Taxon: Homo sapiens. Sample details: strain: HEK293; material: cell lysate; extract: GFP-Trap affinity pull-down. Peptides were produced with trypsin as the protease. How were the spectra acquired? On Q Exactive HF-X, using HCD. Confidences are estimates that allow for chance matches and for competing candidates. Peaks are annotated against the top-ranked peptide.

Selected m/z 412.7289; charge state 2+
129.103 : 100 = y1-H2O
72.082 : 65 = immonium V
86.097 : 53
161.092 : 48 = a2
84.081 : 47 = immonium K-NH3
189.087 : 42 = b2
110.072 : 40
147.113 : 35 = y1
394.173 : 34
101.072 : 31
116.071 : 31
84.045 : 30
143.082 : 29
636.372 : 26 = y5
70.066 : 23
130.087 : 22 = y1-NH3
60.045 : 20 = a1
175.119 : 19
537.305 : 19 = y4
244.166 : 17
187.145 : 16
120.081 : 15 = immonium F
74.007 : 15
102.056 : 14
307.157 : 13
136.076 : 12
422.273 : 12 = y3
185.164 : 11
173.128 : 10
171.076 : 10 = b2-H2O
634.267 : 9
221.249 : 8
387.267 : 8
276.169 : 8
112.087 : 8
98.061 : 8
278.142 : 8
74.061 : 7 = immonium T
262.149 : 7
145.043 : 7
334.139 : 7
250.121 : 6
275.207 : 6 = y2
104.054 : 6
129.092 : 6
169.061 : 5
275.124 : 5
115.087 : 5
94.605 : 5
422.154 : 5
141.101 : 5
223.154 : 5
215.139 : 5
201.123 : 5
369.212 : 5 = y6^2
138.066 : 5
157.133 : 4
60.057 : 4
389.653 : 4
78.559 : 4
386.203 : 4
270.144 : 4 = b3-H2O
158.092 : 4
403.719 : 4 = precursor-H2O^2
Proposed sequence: STVDFKK [99%]
Modifications: none
Chemical formula: C37H61N9O12
Mass error: -0.9 ppm
Share of listed intensity explained: 46%
Bonds covered: 6 of 6
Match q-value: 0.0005
Measured neutral mass: 823.443 Da
Order taken from the database: none